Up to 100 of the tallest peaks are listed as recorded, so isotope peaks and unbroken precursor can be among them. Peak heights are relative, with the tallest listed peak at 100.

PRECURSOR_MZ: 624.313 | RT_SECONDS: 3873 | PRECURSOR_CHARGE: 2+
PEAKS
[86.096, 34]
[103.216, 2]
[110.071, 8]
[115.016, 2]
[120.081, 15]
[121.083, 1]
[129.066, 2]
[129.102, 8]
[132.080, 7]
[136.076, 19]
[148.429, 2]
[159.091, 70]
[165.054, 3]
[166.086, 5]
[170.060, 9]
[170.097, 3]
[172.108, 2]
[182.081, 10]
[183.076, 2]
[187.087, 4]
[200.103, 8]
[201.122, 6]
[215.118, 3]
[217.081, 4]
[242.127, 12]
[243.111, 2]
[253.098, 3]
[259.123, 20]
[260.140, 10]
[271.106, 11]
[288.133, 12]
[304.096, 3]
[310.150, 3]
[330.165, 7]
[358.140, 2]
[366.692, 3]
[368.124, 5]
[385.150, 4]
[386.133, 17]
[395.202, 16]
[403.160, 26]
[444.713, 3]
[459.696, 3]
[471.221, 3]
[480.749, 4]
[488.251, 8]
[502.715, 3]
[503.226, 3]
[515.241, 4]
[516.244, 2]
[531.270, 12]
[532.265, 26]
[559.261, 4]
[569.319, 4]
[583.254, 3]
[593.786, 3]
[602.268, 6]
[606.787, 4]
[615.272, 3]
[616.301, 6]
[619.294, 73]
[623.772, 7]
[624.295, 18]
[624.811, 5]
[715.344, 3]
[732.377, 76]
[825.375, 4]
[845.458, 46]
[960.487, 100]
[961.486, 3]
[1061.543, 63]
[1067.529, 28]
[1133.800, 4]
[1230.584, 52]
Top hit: WTDILSHGRY
Estimated confidence: very strong
Mods: none | Chemical formula: C57H82N16O16 | Monoisotopic mass: 1246.6095 Da | Matched intensity: 67% | From protein: Chromodomain-helicase-DNA-binding protein 7 (CHD7, Q9P2D1) | Residues: 1621-1630 | Species: Homo sapiens | Precursor neutral mass: 1246.611 Da
Peak assignments:
m/z 182.081: y1
m/z 395.202: y3
m/z 532.265: y4
m/z 619.294: y5
m/z 310.150: y5^2+
m/z 732.377: y6
m/z 366.692: y6^2+
m/z 845.458: y7
m/z 960.487: y8
m/z 480.749: y8^2+
m/z 1061.543: y9
m/z 531.270: y9^2+
m/z 288.133: b2
m/z 403.160: b3
m/z 602.268: y5-17
m/z 715.344: y6-17
m/z 385.150: b3-18
m/z 260.140: a2
m/z 201.122: internal-LS
m/z 217.081: internal-TD
m/z 330.165: internal-TDI
m/z 86.096: imm. L/I
m/z 110.071: imm. H
m/z 136.076: imm. Y
m/z 159.091: imm. W
m/z 961.486: y8 isotope

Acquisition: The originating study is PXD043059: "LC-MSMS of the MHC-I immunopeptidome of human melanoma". The sample was sourced from Homo sapiens. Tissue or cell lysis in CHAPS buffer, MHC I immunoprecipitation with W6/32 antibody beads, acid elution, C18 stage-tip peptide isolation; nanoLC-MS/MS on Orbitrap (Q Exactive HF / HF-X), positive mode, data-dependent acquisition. Conditions of this sample: extract: MHC class I immunoprecipitated peptides. The spectra come from peptides that were not subjected to protease digestion.